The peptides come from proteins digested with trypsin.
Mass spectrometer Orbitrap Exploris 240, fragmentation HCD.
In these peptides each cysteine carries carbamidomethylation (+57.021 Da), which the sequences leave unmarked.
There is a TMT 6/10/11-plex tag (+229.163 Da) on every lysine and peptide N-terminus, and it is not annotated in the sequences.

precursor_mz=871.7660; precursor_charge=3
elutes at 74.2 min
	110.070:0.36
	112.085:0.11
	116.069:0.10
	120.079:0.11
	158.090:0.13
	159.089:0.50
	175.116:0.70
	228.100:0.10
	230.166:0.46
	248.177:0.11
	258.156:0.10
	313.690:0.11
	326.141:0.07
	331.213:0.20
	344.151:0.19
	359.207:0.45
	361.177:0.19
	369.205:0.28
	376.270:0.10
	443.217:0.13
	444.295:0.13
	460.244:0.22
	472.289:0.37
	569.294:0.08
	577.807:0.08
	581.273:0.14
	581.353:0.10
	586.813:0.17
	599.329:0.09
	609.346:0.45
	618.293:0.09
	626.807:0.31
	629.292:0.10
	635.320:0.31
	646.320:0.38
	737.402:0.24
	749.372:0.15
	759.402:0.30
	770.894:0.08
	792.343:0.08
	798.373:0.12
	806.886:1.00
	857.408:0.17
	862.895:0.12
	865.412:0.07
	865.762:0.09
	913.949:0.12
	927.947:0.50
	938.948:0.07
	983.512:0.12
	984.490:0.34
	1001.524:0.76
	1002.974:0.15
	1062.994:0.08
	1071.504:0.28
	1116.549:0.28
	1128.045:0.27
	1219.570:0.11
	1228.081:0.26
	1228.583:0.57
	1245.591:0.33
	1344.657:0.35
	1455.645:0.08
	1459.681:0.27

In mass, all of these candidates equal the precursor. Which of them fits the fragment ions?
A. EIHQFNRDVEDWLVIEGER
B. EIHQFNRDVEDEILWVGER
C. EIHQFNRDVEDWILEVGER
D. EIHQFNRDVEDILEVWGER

EIHQFNRDVEDEILWVGER, candidate B.

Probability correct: 99%
Peak identities: 175.116 -> y1+, 361.177 -> y3+, 460.244 -> y4+, 646.320 -> y5+, 759.402 -> y6+, 1001.524 -> y8+, 1116.549 -> y9+, 1245.591 -> y10+, 1344.657 -> y11+, 1459.681 -> y12+, 865.412 -> y14++, 938.948 -> y15++, 1002.974 -> y16++, 1071.504 -> y17++, 1128.045 -> y18++, 359.207 -> b1+, 472.289 -> b2+, 609.346 -> b3+, 737.402 -> b4+, 369.205 -> b4++, 577.807 -> b7++, 635.320 -> b8++, 749.372 -> b10++, 806.886 -> b11++, 927.947 -> b13++, 984.490 -> b14++, 158.090 -> y1-NH3+, 344.151 -> y3-NH3+, 443.217 -> y4-NH3+, 629.292 -> y5-NH3+, 983.512 -> y8-H2O+, 1062.994 -> y17-NH3++, 569.294 -> b7-NH3++, 626.807 -> b8-NH3++, 798.373 -> b11-NH3++, 862.895 -> b12-NH3++, 331.213 -> a1+, 444.295 -> a2+, 581.353 -> a3+, 865.762 -> prec-H2O+++, 110.070 -> imm. H, 112.085 -> imm. R-NH3, 120.079 -> imm. F, 159.089 -> imm. W, 230.166 -> cleaved tag